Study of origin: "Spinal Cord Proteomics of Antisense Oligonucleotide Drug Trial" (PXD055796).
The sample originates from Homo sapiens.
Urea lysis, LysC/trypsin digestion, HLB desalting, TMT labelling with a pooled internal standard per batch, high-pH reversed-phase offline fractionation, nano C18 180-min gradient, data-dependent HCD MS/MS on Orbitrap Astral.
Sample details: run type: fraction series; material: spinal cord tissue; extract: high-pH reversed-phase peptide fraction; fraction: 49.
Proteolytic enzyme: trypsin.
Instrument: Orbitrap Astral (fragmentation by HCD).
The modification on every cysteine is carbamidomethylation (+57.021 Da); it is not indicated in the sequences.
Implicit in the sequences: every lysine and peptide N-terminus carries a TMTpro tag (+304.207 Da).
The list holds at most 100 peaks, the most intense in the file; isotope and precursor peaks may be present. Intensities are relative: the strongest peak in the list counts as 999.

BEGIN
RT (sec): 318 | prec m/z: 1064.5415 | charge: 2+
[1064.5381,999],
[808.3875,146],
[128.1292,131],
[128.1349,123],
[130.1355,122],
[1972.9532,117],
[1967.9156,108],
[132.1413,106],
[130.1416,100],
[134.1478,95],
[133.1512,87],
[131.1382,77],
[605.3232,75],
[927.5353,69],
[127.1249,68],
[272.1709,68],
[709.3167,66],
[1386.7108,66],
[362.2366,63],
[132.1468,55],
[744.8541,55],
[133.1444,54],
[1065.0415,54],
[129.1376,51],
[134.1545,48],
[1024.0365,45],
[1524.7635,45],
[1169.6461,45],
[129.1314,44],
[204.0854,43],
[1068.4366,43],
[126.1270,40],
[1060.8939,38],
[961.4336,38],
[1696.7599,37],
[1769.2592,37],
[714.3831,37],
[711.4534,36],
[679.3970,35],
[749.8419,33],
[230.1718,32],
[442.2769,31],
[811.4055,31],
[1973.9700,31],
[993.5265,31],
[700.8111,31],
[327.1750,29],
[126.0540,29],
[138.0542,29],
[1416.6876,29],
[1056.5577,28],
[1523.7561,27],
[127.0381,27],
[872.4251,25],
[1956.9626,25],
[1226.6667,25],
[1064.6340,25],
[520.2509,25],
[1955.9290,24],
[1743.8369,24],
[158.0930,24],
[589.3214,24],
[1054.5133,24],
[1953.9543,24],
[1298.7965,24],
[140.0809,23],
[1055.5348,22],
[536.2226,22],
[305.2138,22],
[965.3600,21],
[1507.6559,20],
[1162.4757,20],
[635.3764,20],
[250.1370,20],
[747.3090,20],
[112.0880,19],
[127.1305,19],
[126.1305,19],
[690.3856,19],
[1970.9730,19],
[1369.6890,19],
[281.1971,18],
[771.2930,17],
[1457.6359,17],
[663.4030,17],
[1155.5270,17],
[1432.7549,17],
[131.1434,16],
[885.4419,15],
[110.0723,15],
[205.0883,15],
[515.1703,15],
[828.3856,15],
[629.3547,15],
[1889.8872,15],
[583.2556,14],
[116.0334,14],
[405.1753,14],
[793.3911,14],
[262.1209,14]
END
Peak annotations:
y(2): 272.1709
y(4): 442.2769
y(7): 711.4534
y(9): 927.5353
y(10): 1056.5577
y(11): 1169.6461
y(12): 1226.6667
y(13): 1386.7108
y(14): 1523.7561
b(1): 362.2366
b(3): 605.3232
b(10)++: 709.3167
b(12)++: 808.3875
b(14): 1743.8369
b(14)++: 872.4251
b(16): 1953.9543
y(1)-NH3: 158.0930
y(13)-NH3: 1369.6890
b(7)-H2O: 1054.5133
b(10)-NH3++: 700.8111
b(11)-H2O++: 749.8419
p-H2O++: 1055.5348
p++: 1064.5381
H immonium: 110.0723
R-NH3 immonium: 112.0880
cleaved tag: 305.2138
reporter: 126.1270
reporter: 126.1305
reporter: 127.1249
reporter: 127.1305
reporter: 128.1292
reporter: 128.1349
reporter: 129.1314
reporter: 129.1376
reporter: 130.1355
reporter: 130.1416
reporter: 131.1382
reporter: 131.1434
reporter: 132.1413
reporter: 132.1468
reporter: 133.1444
reporter: 133.1512
reporter: 134.1478
reporter: 134.1545
p++ 13C: 1065.0415
y(14) 13C: 1524.7635
Call: GQDHCGIESEVVAGIPR (secure)
Formula: C83[13C]7H147N25[15N]2O30S; Monoisotopic mass: 2127.0703 Da; Precursor error: -0.9 ppm; Protein: Cathepsin B (CTSB, P07858); Protein positions: 315-331; Taxon: Homo sapiens; Observed mass: 2127.068 Da; Order not shown by the fragments: Q2-D3, S9-E10